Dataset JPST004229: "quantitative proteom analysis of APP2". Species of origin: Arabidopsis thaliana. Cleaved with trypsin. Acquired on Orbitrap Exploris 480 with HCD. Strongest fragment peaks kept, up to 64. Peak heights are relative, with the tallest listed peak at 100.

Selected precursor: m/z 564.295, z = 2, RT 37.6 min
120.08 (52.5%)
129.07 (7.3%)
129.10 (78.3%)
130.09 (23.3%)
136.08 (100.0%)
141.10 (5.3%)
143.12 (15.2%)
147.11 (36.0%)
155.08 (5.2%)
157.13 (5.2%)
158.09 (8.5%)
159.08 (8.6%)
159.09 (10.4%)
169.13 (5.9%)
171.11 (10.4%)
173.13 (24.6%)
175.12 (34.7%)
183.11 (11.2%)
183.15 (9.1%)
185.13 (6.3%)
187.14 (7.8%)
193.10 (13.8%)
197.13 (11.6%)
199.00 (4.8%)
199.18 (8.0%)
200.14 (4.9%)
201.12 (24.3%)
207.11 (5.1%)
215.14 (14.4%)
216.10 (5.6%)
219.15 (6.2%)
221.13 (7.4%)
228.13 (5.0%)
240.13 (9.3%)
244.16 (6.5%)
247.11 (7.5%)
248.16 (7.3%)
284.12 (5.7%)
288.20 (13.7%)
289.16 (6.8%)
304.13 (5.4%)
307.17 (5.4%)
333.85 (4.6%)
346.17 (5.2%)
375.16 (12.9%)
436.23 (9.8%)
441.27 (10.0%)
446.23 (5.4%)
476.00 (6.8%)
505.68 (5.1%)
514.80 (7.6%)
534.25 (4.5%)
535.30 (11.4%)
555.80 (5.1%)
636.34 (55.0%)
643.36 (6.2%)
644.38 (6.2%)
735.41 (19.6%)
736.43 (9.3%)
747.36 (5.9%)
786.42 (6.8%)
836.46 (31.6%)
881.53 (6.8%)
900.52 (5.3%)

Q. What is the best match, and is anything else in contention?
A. AGYTVTVFNR (0.99)

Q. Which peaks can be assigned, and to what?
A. 120.08 -> imm. F, 129.07 -> b2, 136.08 -> imm. Y, 158.09 -> y1-NH3, 175.12 -> y1, 289.16 -> y2, 375.16 -> b4-H2O, 436.23 -> y3, 535.30 -> y4, 636.34 -> y5, 735.41 -> y6, 836.46 -> y7

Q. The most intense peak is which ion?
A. m/z 136.08 is labelled imm. Y, which refers to the immonium ion of tyrosine.

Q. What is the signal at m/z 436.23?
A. The ion at m/z 436.23 is y3, corresponding to the last 3 residues (FNR), charge 1+.

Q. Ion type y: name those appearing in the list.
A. y1, y2, y3, y4, y5, y6 and y7.